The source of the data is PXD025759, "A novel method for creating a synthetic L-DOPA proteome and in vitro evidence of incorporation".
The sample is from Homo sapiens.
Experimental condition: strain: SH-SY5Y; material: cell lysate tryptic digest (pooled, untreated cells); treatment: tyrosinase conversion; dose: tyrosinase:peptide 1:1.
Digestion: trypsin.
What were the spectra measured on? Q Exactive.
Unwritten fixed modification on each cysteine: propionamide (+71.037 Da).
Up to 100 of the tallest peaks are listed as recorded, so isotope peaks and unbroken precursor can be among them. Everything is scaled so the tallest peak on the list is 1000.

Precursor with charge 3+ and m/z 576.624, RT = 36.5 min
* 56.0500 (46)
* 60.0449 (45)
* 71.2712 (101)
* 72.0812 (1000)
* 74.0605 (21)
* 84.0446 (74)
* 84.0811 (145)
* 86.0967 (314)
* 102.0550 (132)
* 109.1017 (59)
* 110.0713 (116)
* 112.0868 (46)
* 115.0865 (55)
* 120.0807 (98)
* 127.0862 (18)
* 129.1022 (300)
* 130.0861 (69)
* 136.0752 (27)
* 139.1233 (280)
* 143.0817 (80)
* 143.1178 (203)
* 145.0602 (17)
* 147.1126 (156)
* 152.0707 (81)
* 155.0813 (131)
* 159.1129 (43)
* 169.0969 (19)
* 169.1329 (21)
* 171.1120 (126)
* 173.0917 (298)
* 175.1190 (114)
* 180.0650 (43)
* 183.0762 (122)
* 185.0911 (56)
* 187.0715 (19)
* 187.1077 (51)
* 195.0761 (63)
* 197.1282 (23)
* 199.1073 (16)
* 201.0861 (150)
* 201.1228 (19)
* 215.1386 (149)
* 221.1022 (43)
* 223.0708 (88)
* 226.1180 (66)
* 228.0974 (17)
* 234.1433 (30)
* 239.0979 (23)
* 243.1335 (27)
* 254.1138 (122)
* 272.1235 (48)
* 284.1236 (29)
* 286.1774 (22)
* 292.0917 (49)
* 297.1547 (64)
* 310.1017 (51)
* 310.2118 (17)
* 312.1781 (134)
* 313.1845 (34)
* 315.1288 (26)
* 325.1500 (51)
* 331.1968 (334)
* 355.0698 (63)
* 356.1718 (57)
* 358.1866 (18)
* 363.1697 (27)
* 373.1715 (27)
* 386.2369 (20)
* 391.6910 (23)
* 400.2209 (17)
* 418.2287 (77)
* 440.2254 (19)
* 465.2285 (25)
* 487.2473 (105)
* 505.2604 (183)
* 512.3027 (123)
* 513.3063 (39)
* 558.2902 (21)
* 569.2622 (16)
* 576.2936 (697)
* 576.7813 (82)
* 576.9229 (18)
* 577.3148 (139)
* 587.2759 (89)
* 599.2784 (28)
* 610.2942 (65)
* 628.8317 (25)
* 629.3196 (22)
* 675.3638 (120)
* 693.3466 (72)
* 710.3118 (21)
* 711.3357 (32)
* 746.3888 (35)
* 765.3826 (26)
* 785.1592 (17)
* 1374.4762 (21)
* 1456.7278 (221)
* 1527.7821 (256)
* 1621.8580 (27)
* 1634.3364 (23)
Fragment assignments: 147.1126 is y1; 74.0605 is y1 2+; 234.1433 is y2; 331.1968 is y3; 418.2287 is y4; 505.2604 is y5; 675.3638 is y7; 628.8317 is y13 2+; 693.3466 is y14 2+; 1456.7278 is y15; 1527.7821 is y16; 201.0861 is b2; 272.1235 is b3; 391.6910 is b8 2+; 129.1022 is y1-H2O; 130.0861 is y1-NH3; 313.1845 is y3-H2O; 400.2209 is y4-H2O; 487.2473 is y5-H2O; 558.2902 is y6-H2O; 465.2285 is y10-NH3 2+; 183.0762 is b2-H2O; 254.1138 is b3-H2O; 325.1500 is b4-H2O; 610.2942 is b6-H2O; 102.0550 is a1; 173.0917 is a2; 115.0865 is internal AA-CO; 127.0862 is internal PG-CO; 143.0817 is internal AA; 143.1178 is internal AV-CO; 155.0813 is internal PG; 171.1120 is internal AV; 185.0911 is internal SP; 187.0715 is internal GE; 284.1236 is internal PGE; 440.2254 is internal ERPG; 60.0449 is immonium S; 72.0812 is immonium V; 84.0446 is immonium E-H2O; 84.0811 is immonium K-NH3; 112.0868 is immonium R-NH3
Best hit: EAAAERPGEAAVASSPSK (99%)
PTMs: none
Chemical formula: C71H118N22O28
Calculated mass: 1726.8486 Da
Matched intensity: 56%
Backbone bonds with an ion: 11 of 17
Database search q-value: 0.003
Source protein: Myristoylated alanine-rich C-kinase substrate (MARCKS, P29966)
Precursor neutral mass: 1726.850 Da
Specificity: one end was not made by the enzyme
Order not fixed by the main ion series: E1-A2, R6-G8, E9-A11, V12-A13